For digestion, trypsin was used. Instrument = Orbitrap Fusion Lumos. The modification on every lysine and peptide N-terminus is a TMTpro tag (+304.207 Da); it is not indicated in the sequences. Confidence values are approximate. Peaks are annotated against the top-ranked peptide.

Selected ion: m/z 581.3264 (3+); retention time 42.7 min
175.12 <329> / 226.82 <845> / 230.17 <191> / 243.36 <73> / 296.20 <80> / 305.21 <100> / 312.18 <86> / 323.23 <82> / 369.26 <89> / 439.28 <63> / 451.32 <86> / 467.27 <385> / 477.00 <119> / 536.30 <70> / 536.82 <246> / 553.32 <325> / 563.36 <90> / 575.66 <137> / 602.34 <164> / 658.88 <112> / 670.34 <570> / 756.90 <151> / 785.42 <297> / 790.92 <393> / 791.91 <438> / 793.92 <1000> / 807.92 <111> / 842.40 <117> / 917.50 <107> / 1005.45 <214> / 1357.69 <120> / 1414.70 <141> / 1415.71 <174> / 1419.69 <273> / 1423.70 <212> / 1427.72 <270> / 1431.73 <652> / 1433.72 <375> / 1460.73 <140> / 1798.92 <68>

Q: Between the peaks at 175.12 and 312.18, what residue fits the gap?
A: The two peaks differ by 137.06; this matches histidine (H), residue mass 137.06.

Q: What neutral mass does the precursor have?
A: It is 1740.957 Da, since (m/z − 1.00728) × 3 gives that value.

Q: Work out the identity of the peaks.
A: 175.12 is y1+ +R, 312.18 is y2+ +H, 670.34 is y5+ +MIN, 842.40 is y7+ +GD, 1005.45 is y8+ +Y, 369.26 is b1++ +K, 536.82 is b4++ +YGD, 602.34 is b5++ +M, 658.88 is b6++ +I, 575.66 is precursor-NH3+++, 305.21 is whole tag

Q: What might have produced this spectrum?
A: KYGDMINHR, probability 0.99

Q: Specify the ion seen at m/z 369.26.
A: m/z 369.26 = b1++; the first residue (K), charge 2+.

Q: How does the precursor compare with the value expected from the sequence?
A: The theoretical m/z is 581.3270, which gives an error of -1.0 ppm.